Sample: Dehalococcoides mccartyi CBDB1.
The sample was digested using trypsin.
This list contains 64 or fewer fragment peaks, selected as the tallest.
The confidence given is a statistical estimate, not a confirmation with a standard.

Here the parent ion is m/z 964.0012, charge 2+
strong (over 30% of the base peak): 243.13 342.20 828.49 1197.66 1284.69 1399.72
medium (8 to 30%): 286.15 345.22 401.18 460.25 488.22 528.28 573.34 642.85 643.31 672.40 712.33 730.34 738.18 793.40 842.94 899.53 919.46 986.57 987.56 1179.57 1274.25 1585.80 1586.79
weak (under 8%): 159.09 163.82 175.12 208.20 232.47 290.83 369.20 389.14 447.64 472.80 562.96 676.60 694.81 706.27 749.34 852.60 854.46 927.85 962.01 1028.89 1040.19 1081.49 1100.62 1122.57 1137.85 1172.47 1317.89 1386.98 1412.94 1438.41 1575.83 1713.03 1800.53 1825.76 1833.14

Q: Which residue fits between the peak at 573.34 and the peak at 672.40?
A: The match is valine (V): gap 99.06, residue mass 99.07.

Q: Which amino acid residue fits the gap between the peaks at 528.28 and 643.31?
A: The distance between the peaks is 115.03, which fits the residue mass of aspartate (D), 115.03.

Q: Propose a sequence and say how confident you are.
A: LEVWDSPNSAGVVIDAVR (firm)

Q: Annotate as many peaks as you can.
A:
y12: 1197.66
b2: 243.13
y13: 1284.69
y14: 1399.72
y8: 828.49
b3: 342.20
y6: 672.40
y15++: 793.40
y9: 899.53
y5: 573.34
b6: 730.34
int. VW: 286.15
y15: 1585.80
y4: 460.25
b4: 528.28
y16++: 842.94
b6-H2O: 712.33
b5: 643.31
int. VWD: 401.18
y3: 345.22
y13++: 642.85
y10: 986.57
int. VWDS: 488.22
W immonium: 159.09
y11: 1100.62
b10-H2O: 1081.49
int. WDS: 389.14
y1: 175.12

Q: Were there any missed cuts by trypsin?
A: Missed sites: 0.

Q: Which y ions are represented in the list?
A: y1, y3, y4, y5, y6, y8, y9, y10, y11, y12, y13, y14, y15 and y16.

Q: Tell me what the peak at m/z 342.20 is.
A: The signal at m/z 342.20 is annotated b3: the first 3 residues (LEV), charge 1+.